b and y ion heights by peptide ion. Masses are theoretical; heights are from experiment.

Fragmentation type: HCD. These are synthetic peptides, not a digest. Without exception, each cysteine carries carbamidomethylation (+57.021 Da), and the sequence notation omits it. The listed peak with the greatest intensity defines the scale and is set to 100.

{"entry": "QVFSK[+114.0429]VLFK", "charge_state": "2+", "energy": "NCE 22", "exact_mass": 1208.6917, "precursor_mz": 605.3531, "mz": [147.113, 228.134, 294.181, 375.203, 407.265, 418.255, 462.235, 491.790, 506.334, 532.300, 541.324, 748.472, 803.441, 835.504, 916.525, 982.572, 1063.594, 1081.641], "rel_int": [19, 36, 37, 9, 19, 8, 2, 30, 15, 2, 4, 13, 5, 33, 8, 100, 6, 4], "assignment": ["y1", "b2", "y2", "b3", "y3", "y6++", "b4", "y7++", "y4", "b8++", "y8++", "y5", "b6", "y6", "b7", "y7", "b8", "y8"]}

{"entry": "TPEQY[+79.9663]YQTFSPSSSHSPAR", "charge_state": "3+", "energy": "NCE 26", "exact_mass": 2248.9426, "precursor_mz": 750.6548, "mz": [175.119, 199.108, 328.150, 343.209, 430.241, 463.228, 506.744, 567.300, 580.278, 630.802, 654.332, 694.831, 699.239, 741.364, 776.363, 828.396, 897.878, 925.449, 961.907, 990.360, 1012.481, 1038.423, 1091.408, 1159.549, 1238.477, 1325.509], "rel_int": [3, 7, 6, 6, 18, 100, 44, 5, 17, 21, 10, 7, 11, 31, 13, 15, 15, 76, 5, 17, 42, 4, 14, 6, 6, 5], "assignment": ["y1", "b2", "b3", "y3", "y4", "y9++", "y10++", "y5", "y11++", "y12++", "y6", "y13++", "b5", "y7", "y14++", "y8", "y15++", "y9", "y16++", "b7", "y10", "b18++", "b8", "y11", "b9", "b10"]}

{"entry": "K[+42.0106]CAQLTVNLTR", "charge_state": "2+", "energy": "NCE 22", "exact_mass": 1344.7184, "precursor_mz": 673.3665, "mz": [175.119, 276.167, 331.143, 389.251, 402.181, 503.294, 530.239, 602.362, 643.323, 703.410, 744.371, 816.494, 843.439, 944.552, 957.482, 1015.589, 1070.566, 1175.620], "rel_int": [55, 19, 62, 11, 35, 42, 38, 24, 43, 86, 11, 51, 15, 42, 4, 100, 8, 16], "assignment": ["y1", "y2", "b2", "y3", "b3", "y4", "b4", "y5", "b5", "y6", "b6", "y7", "b7", "y8", "b8", "y9", "b9", "y10"]}

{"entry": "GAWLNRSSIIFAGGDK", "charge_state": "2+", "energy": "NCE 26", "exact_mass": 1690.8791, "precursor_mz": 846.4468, "mz": [376.183, 447.220, 594.288, 1098.605], "rel_int": [100, 100, 100, 100], "assignment": ["y4", "y5", "y6", "b10"]}

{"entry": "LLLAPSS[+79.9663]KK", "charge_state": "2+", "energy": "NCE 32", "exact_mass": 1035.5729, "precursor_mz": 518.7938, "mz": [147.113, 227.175, 313.649, 340.259, 405.710, 411.297, 462.252, 529.238, 626.291, 697.328, 810.412, 923.496], "rel_int": [23, 100, 7, 24, 3, 4, 2, 5, 19, 27, 47, 6], "assignment": ["y1", "b2", "y5++", "b3", "y7++", "b4", "y8++", "y4", "y5", "y6", "y7", "y8"]}

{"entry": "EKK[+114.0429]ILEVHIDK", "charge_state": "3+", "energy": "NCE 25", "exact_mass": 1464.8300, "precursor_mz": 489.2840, "mz": [147.113, 256.645, 262.140, 306.179, 375.224, 427.243, 428.250, 483.785, 500.283, 512.283, 546.314, 604.854, 611.351, 613.367, 660.370, 740.394, 853.478, 855.493, 954.562], "rel_int": [73, 46, 21, 98, 40, 51, 18, 17, 15, 94, 28, 50, 83, 36, 100, 96, 57, 44, 16], "assignment": ["y1", "y4++", "y2", "y5++", "y3", "y7++", "b6++", "y8++", "b3", "y4", "b8++", "y9++", "y5", "b4", "b10++", "y6", "y7", "b6", "b7"]}

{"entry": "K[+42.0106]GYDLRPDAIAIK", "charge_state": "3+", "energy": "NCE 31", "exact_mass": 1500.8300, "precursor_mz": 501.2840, "mz": [147.113, 228.134, 260.197, 331.234, 364.221, 388.208, 391.198, 442.272, 494.248, 498.814, 506.225, 515.355, 529.767, 556.327, 586.309, 621.828, 637.859, 666.370, 727.435, 775.410, 987.489, 1058.526, 1171.611, 1242.648], "rel_int": [34, 18, 16, 7, 1, 4, 12, 3, 6, 86, 23, 5, 29, 12, 11, 8, 28, 100, 8, 2, 2, 18, 4, 14], "assignment": ["y1", "b2", "y2", "y3", "y7++", "b6++", "b3", "y8++", "b8++", "y9++", "b4", "y5", "b9++", "y10++", "b10++", "b11++", "y11++", "y12++", "y7", "b6", "b8", "b9", "b10", "b11"]}

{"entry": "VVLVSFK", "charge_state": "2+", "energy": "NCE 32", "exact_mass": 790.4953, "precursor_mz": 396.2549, "mz": [147.113, 199.144, 294.181, 312.228, 381.213, 480.282, 593.366, 692.434], "rel_int": [37, 44, 48, 5, 100, 42, 98, 26], "assignment": ["y1", "b2", "y2", "b3", "y3", "y4", "y5", "y6"]}

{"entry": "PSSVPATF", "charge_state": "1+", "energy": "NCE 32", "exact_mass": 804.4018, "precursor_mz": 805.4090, "mz": [166.086, 185.092, 267.134, 272.124, 338.171, 371.193, 435.224, 468.245, 534.292], "rel_int": [6, 10, 45, 40, 8, 18, 100, 4, 5], "assignment": ["y1", "b2", "y2", "b3", "y3", "b4", "y4", "b5", "y5"]}

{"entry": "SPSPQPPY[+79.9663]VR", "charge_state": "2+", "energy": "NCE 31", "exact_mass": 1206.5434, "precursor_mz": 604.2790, "mz": [175.119, 185.092, 272.124, 356.165, 369.177, 468.721, 497.235, 512.237, 560.763, 614.270, 711.323, 936.434, 1023.466], "rel_int": [4, 15, 8, 12, 2, 23, 8, 3, 2, 8, 100, 20, 10], "assignment": ["y1", "b2", "b3", "y5++", "b4", "y7++", "b5", "y8++", "y9++", "y4", "y5", "y7", "y8"]}

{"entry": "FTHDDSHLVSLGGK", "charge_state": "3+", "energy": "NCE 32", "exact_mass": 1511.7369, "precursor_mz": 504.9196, "mz": [147.113, 204.134, 249.123, 261.156, 337.216, 374.240, 386.182, 405.745, 420.667, 449.261, 461.272, 477.209, 501.209, 506.775, 526.743, 560.340, 564.288, 570.259, 616.236, 632.818, 655.312, 673.424, 683.341, 703.268, 810.483, 840.327, 897.515, 953.411, 1012.542, 1127.569], "rel_int": [23, 28, 19, 68, 2, 29, 8, 20, 71, 46, 96, 32, 5, 8, 8, 100, 40, 10, 14, 77, 2, 50, 17, 13, 3, 13, 4, 2, 6, 10], "assignment": ["y1", "y2", "b2", "y3", "y7++", "y4", "b3", "y8++", "b7++", "y9++", "y5", "b8++", "b4", "y10++", "b9++", "y6", "y11++", "b10++", "b5", "y12++", "b12++", "y7", "y13++", "b6", "y8", "b7", "y9", "b8", "y10", "y11"]}